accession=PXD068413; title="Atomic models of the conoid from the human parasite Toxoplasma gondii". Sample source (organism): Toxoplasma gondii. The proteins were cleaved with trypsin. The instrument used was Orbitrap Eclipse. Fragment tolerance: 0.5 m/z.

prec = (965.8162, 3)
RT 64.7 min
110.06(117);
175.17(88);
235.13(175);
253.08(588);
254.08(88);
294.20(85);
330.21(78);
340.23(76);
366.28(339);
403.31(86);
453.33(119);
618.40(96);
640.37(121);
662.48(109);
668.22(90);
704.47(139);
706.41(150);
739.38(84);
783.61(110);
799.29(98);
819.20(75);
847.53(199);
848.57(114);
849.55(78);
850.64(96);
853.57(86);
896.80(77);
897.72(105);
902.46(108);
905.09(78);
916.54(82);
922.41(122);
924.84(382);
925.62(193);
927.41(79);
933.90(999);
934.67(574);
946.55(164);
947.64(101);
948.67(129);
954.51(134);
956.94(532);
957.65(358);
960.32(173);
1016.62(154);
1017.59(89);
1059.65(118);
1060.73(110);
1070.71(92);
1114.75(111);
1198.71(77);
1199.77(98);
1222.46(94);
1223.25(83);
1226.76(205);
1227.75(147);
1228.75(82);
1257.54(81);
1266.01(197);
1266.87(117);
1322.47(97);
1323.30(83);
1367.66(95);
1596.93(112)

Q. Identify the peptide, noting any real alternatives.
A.
#1 DHLSSQANSLFVSAANGHLVTQSQGQAK [0.99]

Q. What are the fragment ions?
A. 110.06 (immonium H), 235.13 (b2-18), 253.08 (b2), 366.28 (b3), 403.31 (y4), 453.33 (b4), 618.40 (y6), 640.37 (a6), 739.38 (b7), 799.29 (y16^2+), 847.53 (y8), 850.64 (b17^2+), 853.57 (b8), 922.41 (b9-18 or y18^2+), 946.55 (y9), 947.64 (y9 isotope), 1059.65 (y10), 1114.75 (y22^2+), 1222.46 (y24^2+), 1266.01 (y25^2+), 1322.47 (y26^2+), 1367.66 (y13), 1596.93 (y16)

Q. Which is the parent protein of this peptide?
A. Uncharacterized protein (TGME49_225690, S8G5U5), residues 156 to 183.

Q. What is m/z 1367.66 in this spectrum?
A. At m/z 1367.66 the ion is y13, which denotes the last 13 residues (NGHLVTQSQGQAK), charge 1+.